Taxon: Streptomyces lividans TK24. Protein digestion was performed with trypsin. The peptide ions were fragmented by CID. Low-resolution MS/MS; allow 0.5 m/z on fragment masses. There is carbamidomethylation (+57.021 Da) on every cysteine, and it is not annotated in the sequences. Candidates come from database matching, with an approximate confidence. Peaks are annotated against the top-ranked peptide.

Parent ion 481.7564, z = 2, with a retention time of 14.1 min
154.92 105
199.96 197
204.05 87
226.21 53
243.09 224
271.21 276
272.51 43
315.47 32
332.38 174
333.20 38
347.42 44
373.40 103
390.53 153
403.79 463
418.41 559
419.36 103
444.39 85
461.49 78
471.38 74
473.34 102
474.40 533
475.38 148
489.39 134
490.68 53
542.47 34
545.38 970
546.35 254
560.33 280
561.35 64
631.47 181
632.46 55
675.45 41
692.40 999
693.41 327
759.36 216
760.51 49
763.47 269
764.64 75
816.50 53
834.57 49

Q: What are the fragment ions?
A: 199.96 b3+, 204.05 y2+, 243.09 a4+, 271.21 b4+, 332.38 y3+, 418.41 b5+, 419.36 b5+ isotope, 471.38 b6-H2O+, 474.40 y5+, 475.38 y5+ isotope, 489.39 b6+, 542.47 b7-H2O+, 545.38 y6+, 546.35 y6+ isotope, 560.33 b7+, 561.35 b7+ isotope, 631.47 b8+, 632.46 b8+ isotope, 675.45 y7-NH3+, 692.40 y7+, 693.41 y7+ isotope, 759.36 b9+, 760.51 b9+ isotope, 763.47 y8+, 764.64 y8+ isotope, 816.50 b10+, 834.57 y9+

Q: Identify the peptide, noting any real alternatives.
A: AGAAFAAAQGK [confident]